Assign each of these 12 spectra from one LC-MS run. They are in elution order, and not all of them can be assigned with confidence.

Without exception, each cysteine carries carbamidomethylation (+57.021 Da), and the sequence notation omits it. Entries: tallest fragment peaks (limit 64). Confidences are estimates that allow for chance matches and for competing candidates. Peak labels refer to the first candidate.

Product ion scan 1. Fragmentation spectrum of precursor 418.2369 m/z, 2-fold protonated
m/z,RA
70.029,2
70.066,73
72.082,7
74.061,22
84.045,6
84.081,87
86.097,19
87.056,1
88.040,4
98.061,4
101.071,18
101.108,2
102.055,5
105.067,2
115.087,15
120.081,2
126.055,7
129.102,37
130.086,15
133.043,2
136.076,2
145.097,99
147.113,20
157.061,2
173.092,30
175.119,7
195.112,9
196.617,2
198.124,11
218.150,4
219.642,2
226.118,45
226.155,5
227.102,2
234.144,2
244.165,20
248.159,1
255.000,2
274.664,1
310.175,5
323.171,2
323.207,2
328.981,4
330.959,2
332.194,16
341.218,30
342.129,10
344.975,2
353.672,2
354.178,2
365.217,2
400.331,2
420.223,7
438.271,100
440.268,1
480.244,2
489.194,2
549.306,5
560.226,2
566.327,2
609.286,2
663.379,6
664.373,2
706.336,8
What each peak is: {"438.271": "y4", "145.097": "a2", "84.081": "K-NH3 immonium", "70.066": "P immonium", "226.118": "int PQ", "129.102": "y1-H2O", "173.092": "b2", "341.218": "y3", "74.061": "a1", "244.165": "y2", "147.113": "y1", "101.071": "Q immonium", "332.194": "y6++", "130.086": "y1-NH3", "198.124": "int PQ-CO", "195.112": "int PP", "420.223": "int PQPP", "663.379": "y6", "84.045": "Q-NH3 immonium", "549.306": "y5-NH3", "101.108": "K immonium", "323.171": "int PQP", "323.207": "y3-H2O", "219.642": "y4++", "566.327": "y5"}
Best candidate: TAPQPPPK
Match confidence: firm, 99%
Molecular formula: C38H62N10O11
Monoisotopic mass: 834.4600 Da
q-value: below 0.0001
Neutral mass: 834.459 Da
Probable second peptide in the scan: KPEDFAK, 2+, precursor 417.72. Ions: y2 218.150, b2 226.155, y3 365.217, y4 480.244, y5 609.286, y6 706.336

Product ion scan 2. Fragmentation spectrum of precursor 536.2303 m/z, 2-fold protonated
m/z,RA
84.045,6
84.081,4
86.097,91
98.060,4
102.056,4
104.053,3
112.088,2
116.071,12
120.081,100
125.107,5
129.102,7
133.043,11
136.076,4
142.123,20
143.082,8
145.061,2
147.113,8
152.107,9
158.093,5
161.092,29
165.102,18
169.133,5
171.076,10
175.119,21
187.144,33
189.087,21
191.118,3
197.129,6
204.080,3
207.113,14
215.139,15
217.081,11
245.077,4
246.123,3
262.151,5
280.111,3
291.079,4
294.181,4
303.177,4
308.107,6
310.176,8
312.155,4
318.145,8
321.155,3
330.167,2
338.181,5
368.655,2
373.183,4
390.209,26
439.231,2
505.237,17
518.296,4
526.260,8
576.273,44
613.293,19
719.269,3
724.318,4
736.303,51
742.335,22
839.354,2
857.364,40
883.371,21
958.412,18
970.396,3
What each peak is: {"120.081": "F immonium", "736.303": "y6", "576.273": "y5", "161.092": "a2", "390.209": "y3", "175.119": "y1", "189.087": "b2", "883.371": "y7", "505.237": "y4", "133.043": "C(cam) immonium", "171.076": "b2-H2O", "318.145": "b3-H2O", "84.045": "Q-NH3 immonium", "308.107": "int FC", "262.151": "y2", "158.093": "y1-NH3", "373.183": "y3-NH3", "280.111": "int FC-CO", "970.396": "y8", "112.088": "R-NH3 immonium", "368.655": "y6++"}
Best candidate: TSFCADQSR
Match confidence: firm, 99%
Molecular formula: C42H66N14O17S
Monoisotopic mass: 1070.4451 Da
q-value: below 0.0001
Neutral mass: 1070.446 Da
Probable second peptide in the scan: LTDESSTYR, 2+, precursor 536.25. Ions: b2 215.139, b3 330.167, y2 338.181, y3 439.231, y4 526.260, y5 613.293, y6 742.335, y7 857.364, y8 958.412

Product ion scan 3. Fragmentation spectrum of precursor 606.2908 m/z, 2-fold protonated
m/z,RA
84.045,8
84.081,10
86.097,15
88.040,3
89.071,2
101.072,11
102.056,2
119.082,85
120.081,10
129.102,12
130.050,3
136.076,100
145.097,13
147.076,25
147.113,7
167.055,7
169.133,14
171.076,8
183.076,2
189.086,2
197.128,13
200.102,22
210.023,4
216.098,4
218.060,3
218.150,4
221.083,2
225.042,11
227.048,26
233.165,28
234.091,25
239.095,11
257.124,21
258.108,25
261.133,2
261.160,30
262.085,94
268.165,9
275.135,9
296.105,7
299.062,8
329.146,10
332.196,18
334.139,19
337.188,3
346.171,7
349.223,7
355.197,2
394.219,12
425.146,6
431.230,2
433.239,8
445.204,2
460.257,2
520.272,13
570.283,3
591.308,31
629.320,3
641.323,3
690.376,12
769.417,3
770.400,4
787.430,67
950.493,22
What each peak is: {"136.076": "Y immonium", "262.085": "b2", "787.430": "y8", "591.308": "y6", "234.091": "a2", "950.493": "y9", "332.196": "y3", "169.133": "int PV-CO", "197.128": "int PV", "520.272": "y5", "394.219": "y8++", "690.376": "y7", "129.102": "y1-H2O", "84.081": "K-NH3 immonium", "268.165": "int PVA", "433.239": "y4", "171.076": "int ST-H2O", "147.113": "y1", "425.146": "b3", "218.150": "y2", "770.400": "y8-NH3", "216.098": "int TN", "769.417": "y8-H2O", "189.086": "int ST", "355.197": "int PVAS", "431.230": "int YPVA"}
Best candidate: TCYPVASTNAK
Match confidence: firm, 99%
Molecular formula: C51H82N14O18S
Monoisotopic mass: 1210.5652 Da
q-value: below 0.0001
Neutral mass: 1210.567 Da

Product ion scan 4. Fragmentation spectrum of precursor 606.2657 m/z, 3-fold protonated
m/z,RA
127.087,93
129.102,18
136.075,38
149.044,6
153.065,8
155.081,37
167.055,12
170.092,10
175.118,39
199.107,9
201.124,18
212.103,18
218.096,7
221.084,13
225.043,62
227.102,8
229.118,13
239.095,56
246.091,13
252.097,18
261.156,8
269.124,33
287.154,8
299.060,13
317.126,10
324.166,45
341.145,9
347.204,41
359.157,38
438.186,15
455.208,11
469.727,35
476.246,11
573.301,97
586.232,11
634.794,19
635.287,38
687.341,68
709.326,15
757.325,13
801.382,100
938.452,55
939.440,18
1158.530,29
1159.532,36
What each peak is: {"801.382": "y7", "573.301": "y5", "127.087": "a2", "687.341": "y6", "938.452": "y8", "347.204": "y3", "175.118": "y1", "136.075": "Y immonium", "635.287": "y11-NH3++", "155.081": "b2", "1159.532": "y10 isotope", "469.727": "y8++", "269.124": "b3", "1158.530": "y10", "634.794": "y11-H2O++", "252.097": "b3-NH3", "212.103": "int PN", "709.326": "y12++", "246.091": "int NM", "476.246": "y4", "317.126": "int MQG", "341.145": "int NPE", "199.107": "int PE-CO", "287.154": "y5++", "227.102": "int PE", "218.096": "int NM-CO"}
Best candidate: GPNMMQGYHNNPEATR
Match confidence: firm, 99%
Molecular formula: C74H113N25O25S2
Monoisotopic mass: 1815.7781 Da
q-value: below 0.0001
Neutral mass: 1815.775 Da

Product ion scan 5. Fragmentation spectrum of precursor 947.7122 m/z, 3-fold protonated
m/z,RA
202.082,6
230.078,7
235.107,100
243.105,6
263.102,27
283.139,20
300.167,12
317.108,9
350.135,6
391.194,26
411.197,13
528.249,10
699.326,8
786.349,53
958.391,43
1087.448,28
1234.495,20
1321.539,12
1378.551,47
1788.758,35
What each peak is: {"235.107": "a2", "786.349": "y7", "1378.551": "y13", "958.391": "y9", "1788.758": "y17", "1087.448": "y10", "263.102": "b2", "391.194": "y3", "1234.495": "y11", "283.139": "int PAN", "411.197": "int PANQ", "1321.539": "y12", "528.249": "y4", "317.108": "int SND", "699.326": "y6", "230.078": "int ND", "350.135": "b3", "202.082": "int SN"}
Best candidate: DFSNDDNSSAPANQGSFEGDSGNHSER
Match confidence: good, 90%
Molecular formula: C112H161N37O51
Monoisotopic mass: 2840.1142 Da
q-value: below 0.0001
Neutral mass: 2840.115 Da

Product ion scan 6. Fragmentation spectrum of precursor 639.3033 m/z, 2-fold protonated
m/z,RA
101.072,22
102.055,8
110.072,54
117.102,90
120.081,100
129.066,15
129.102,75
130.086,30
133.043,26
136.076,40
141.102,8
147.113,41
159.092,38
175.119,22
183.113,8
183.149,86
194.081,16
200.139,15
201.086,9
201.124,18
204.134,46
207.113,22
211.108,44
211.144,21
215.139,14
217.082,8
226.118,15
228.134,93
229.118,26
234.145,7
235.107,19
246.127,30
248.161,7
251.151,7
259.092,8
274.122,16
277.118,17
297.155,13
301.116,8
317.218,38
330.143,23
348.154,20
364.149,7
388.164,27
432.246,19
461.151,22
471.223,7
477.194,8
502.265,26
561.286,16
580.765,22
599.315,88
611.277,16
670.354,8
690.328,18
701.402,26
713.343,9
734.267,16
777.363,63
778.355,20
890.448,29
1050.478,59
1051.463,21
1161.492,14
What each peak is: {"228.134": "b2", "129.102": "y1-H2O", "777.363": "y7", "1050.478": "y9", "204.134": "y2", "211.108": "b2-NH3", "147.113": "y1", "317.218": "y3", "130.086": "y1-NH3", "890.448": "y8", "388.164": "b3", "133.043": "C(cam) immonium", "580.765": "y10-H2O++", "101.072": "Q immonium", "461.151": "int SEED", "432.246": "y4", "690.328": "y6", "561.286": "y5", "200.139": "a2", "102.055": "E immonium"}
Best candidate: VQCLSEEDLGK
Match confidence: firm, 99%
Molecular formula: C52H88N14O21S
Monoisotopic mass: 1276.5969 Da
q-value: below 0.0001
Neutral mass: 1276.592 Da

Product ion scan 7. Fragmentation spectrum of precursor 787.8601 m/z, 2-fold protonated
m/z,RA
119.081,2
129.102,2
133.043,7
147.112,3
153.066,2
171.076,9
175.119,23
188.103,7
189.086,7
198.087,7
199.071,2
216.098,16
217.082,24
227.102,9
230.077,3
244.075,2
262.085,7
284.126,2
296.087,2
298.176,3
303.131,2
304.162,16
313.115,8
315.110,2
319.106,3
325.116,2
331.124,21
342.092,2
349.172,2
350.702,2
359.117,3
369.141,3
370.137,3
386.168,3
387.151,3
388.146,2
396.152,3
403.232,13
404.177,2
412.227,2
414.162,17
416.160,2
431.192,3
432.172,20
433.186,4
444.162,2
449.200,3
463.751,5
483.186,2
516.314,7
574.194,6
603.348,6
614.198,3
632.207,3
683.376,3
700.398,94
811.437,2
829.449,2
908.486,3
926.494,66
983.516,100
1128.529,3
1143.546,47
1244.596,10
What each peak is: {"983.516": "y9", "700.398": "y6", "926.494": "y8", "1143.546": "y10", "217.082": "b2", "175.119": "y1", "331.124": "b3", "432.172": "b4", "414.162": "b4-H2O", "216.098": "int NT", "304.162": "y2", "403.232": "y3", "1244.596": "y11", "227.102": "int PE", "313.115": "b3-H2O", "262.085": "int TC", "188.103": "int NT-CO", "516.314": "y4", "133.043": "C(cam) immonium", "189.086": "a2", "198.087": "int NT-H2O", "603.348": "y5", "574.194": "b5-H2O", "463.751": "y8++", "683.376": "y6-NH3", "230.077": "int DN", "298.176": "int PSL", "319.106": "int TCG", "908.486": "y8-H2O", "284.126": "int GPE", "244.075": "int TC-H2O", "315.110": "int CGP", "811.437": "y7-H2O", "303.131": "a3", "829.449": "y7", "416.160": "int TCGP", "199.071": "b2-H2O", "404.177": "a4"}
Best candidate: TDNTCGPEPSLVER
Match confidence: firm, 99%
Molecular formula: C63H103N19O26S
Monoisotopic mass: 1573.7042 Da
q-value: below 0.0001
Neutral mass: 1573.706 Da

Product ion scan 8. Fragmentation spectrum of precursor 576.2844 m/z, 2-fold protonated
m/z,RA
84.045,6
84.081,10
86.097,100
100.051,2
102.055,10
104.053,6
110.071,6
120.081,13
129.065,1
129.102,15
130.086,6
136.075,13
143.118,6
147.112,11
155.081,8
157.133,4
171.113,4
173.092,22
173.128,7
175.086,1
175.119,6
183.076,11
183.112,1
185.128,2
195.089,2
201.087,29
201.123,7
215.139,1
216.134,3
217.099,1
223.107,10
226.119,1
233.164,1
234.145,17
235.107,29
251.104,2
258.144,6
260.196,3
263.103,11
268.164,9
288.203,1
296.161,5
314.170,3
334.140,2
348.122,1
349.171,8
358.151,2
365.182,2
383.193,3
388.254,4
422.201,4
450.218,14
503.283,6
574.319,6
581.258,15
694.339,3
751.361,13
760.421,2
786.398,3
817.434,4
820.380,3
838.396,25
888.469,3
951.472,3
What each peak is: {"86.097": "L/I immonium", "201.087": "b2", "838.396": "y8", "173.092": "a2", "234.145": "y2", "581.258": "y5", "129.102": "y1-H2O", "450.218": "y4", "751.361": "y7", "183.076": "b2-H2O", "147.112": "y1", "102.055": "a1", "84.081": "K-NH3 immonium", "349.171": "y3", "173.128": "int IS-CO", "201.123": "int IS", "84.045": "E-H2O immonium", "143.118": "int GI-CO", "258.144": "int ISG", "130.086": "y1-NH3", "104.053": "M immonium", "296.161": "b3-H2O", "157.133": "int AI-CO", "171.113": "int GI", "694.339": "y6", "383.193": "b4-H2O", "314.170": "b3", "216.134": "y2-H2O", "951.472": "y9", "820.380": "y8-H2O", "185.128": "int AI", "348.122": "int MTD", "183.112": "int IS-H2O"}
Best candidate: EAISGIMTDSK
Match confidence: firm, 99%
Molecular formula: C47H82N12O19S
Monoisotopic mass: 1150.5540 Da
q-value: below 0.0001
Neutral mass: 1150.554 Da

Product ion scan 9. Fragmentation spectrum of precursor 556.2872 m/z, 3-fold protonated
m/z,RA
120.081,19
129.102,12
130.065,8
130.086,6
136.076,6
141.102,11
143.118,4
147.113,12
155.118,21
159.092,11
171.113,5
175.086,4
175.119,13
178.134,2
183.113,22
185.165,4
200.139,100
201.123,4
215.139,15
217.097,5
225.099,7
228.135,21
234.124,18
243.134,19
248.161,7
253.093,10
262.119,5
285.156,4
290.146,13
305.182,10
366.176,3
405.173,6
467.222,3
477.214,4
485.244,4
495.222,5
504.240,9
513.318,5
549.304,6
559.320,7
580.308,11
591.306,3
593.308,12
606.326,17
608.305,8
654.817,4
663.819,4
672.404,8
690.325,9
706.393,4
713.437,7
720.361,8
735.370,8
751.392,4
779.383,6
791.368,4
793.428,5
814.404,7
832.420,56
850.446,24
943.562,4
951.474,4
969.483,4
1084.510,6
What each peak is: {"200.139": "a2", "832.420": "y8", "228.135": "b2", "243.134": "int LE", "120.081": "F immonium", "606.326": "y6", "215.139": "int LE-CO", "147.113": "y1", "129.102": "y1-H2O", "305.182": "y3", "253.093": "int DH", "720.361": "y13++", "608.305": "b11++", "735.370": "y7", "225.099": "int DH-CO", "814.404": "y8-H2O", "248.161": "y2", "130.086": "y1-NH3", "549.304": "y5", "1084.510": "y10", "495.222": "int EIDH", "654.817": "y12-H2O++", "663.819": "y12++", "485.244": "y9++", "969.483": "y9", "951.474": "y9-H2O", "366.176": "int IDH"}
Best candidate: NILEIDHPEGPFGTK
Match confidence: firm, 99%
Molecular formula: C75H115N19O24
Monoisotopic mass: 1665.8362 Da
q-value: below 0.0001
Neutral mass: 1665.840 Da
Probable second peptide in the scan: IVEHGGWPTWVDDR, 3+, precursor 556.27. Ions: y1 175.119, y2 290.146, y3 405.173, y4 504.240, b6 593.308, y5 690.325, b7 779.383, y6 791.368

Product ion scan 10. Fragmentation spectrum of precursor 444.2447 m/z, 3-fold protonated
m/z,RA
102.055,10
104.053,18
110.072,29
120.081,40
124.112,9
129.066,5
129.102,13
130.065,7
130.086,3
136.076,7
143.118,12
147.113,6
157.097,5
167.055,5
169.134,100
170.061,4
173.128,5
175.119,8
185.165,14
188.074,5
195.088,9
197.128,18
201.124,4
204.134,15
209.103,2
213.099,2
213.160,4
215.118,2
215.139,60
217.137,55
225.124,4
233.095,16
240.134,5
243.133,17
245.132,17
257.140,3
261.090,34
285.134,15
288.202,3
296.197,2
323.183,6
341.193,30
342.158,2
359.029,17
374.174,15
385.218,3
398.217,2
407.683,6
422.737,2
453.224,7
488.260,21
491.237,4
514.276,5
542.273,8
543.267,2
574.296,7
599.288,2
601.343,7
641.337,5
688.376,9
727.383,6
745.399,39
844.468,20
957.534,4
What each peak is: {"215.139": "int EI-CO", "217.137": "a2", "120.081": "F immonium", "745.399": "y7", "261.090": "int ME", "341.193": "y3", "110.072": "H immonium", "488.260": "y4", "844.468": "y8", "104.053": "M immonium", "245.132": "b2", "243.133": "int EI", "233.095": "int ME-CO", "374.174": "b3", "285.134": "int FH", "204.134": "y2", "185.165": "int IV-CO", "129.102": "y1-H2O", "102.055": "E immonium", "688.376": "y6", "195.088": "int HG", "601.343": "y5", "323.183": "y3-H2O", "147.113": "y1", "727.383": "y7-H2O", "173.128": "int SI-CO", "157.097": "int VG", "225.124": "int EI-H2O", "201.124": "int SI", "213.160": "int IV", "257.140": "int FH-CO", "130.086": "y1-NH3", "342.158": "int FHG", "422.737": "y8++", "398.217": "int IFH"}
Best candidate: LMEIVGSIFHGK
Match confidence: firm, 99%
Molecular formula: C61H99N15O16S
Monoisotopic mass: 1329.7115 Da
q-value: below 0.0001
Neutral mass: 1329.712 Da

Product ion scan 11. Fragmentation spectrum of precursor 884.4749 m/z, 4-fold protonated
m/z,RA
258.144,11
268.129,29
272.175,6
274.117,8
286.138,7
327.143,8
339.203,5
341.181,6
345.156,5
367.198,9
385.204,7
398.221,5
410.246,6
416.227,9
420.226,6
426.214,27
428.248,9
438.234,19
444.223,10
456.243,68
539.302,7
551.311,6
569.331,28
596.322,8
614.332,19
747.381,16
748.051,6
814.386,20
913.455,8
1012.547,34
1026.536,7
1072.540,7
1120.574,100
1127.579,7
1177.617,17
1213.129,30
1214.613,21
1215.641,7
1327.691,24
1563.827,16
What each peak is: {"1120.574": "y20++", "456.243": "int PTSVA", "1012.547": "b10", "268.129": "int PTS-H2O", "569.331": "int PTSVAI", "426.214": "b4-H2O", "1327.691": "y12", "1214.613": "y11", "614.332": "b6", "1563.827": "y14", "747.381": "y20+++", "258.144": "b3", "444.223": "b4", "416.227": "a4", "327.143": "int ASW-H2O", "596.322": "b6-H2O", "274.117": "int SW", "1127.579": "y10", "286.138": "int PTS", "539.302": "b5-H2O", "385.204": "y7-H2O++", "341.181": "int DKP", "345.156": "int ASW"}
Best candidate: VASWIGIPTSVAIPFGVFEHVLSDKPNQAVAER
Match confidence: good, 90%
Molecular formula: C163H252N42O46
Monoisotopic mass: 3533.8671 Da
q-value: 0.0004
Neutral mass: 3533.870 Da

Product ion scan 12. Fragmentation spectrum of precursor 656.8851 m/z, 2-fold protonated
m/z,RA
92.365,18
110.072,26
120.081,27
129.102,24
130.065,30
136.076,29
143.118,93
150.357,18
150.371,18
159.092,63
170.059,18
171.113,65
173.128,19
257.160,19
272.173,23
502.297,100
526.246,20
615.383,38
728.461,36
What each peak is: {"502.297": "y5", "143.118": "a2", "171.113": "b2", "159.092": "W immonium", "615.383": "y6", "728.461": "y7", "129.102": "y1-H2O", "257.160": "y2-H2O"}
Best candidate: GLLDWILGGLQK
Match confidence: tentative, 45%
Close rivals: GLLDWIIGGLQK, tentative, 45%
These differ only by I and L, which have the same mass.
Neutral mass: 1311.756 Da

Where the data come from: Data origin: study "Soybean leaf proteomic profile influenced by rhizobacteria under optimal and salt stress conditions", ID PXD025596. The sample derives from Glycine max. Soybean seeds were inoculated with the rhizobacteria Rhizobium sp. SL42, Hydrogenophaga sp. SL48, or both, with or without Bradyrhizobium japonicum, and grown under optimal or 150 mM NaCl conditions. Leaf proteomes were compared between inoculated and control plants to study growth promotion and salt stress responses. Experimental condition: material: leaf; setting: growth chamber, vermiculite; time: 28 days after planting. The protein sample was treated with trypsin for digestion. What were the spectra measured on? Q Exactive HF.